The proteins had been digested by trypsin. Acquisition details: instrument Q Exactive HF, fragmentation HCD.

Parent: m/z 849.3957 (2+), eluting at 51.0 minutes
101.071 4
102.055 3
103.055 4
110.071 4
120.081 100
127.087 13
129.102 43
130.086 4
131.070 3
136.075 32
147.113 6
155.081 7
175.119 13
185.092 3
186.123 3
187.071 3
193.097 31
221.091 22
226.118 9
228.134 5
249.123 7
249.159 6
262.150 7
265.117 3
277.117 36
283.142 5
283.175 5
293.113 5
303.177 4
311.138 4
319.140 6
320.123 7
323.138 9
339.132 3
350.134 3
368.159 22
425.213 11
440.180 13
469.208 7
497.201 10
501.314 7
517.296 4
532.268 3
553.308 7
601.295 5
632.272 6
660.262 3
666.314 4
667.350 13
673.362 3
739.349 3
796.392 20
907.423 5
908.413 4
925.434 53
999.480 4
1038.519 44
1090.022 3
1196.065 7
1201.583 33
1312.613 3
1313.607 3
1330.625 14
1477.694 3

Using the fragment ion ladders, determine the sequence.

Since the precursor at m/z 849.3957 has charge 2+, its neutral mass is 1696.777 Da.

y series read C-terminus first; origin at water plus a proton (19.018):
y1 175.119: +156.101 = R
y2 262.150: +87.031 = S
y3 425.213: +163.063 = Y
y4 553.308: +128.095 = K
y5 667.350: +114.042 = N
y6 796.392: +129.042 = E
y7 925.434: +129.042 = E
y8 1038.519: +113.085 = L/I
y9 1201.583: +163.064 = Y
y10 1330.625: +129.042 = E
y11 1477.694: +147.069 = F
Final y -> MH+: 220.09 = a gap that could be G + Y

Reading from the N-terminal end, the b series starts at a proton (1.007):
b2 221.091: +220.084 = a gap that could be G + Y
b3 368.159: +147.068 = F
b4 497.201: +129.042 = E
b5 660.262: +163.061 = Y

Result: <gap 220.084>FEYLEENKYSR, incomplete where a mass is shown. Read L as L or I.

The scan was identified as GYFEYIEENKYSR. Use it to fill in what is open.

GY weighs 220.085, for the gap of 220.084.
Peptide mass: 1696.773 Da (calculated).

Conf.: high, 99%
Peak labels:
Imm-E	102.055
Imm-F	120.081
Imm-Y	136.075
y1	175.119
a2	193.097
b2	221.091
internal FE-CO	249.123
y2	262.150
internal EY-CO	265.117
internal FE	277.117
internal YF-CO	283.142
internal EY	293.113
internal YF	311.138
b3	368.159
y3	425.213
internal YFE	440.180
a4	469.208
b4	497.201
y4	553.308
y9^2	601.295
a5	632.272
b5	660.262
y5	667.350
y11^2	739.349
y6	796.392
y7-H2O	907.423
y7-NH3	908.413
y7	925.434
y8	1038.519
y9	1201.583
y10-H2O	1312.613
y10-NH3	1313.607
y10	1330.625
y11	1477.694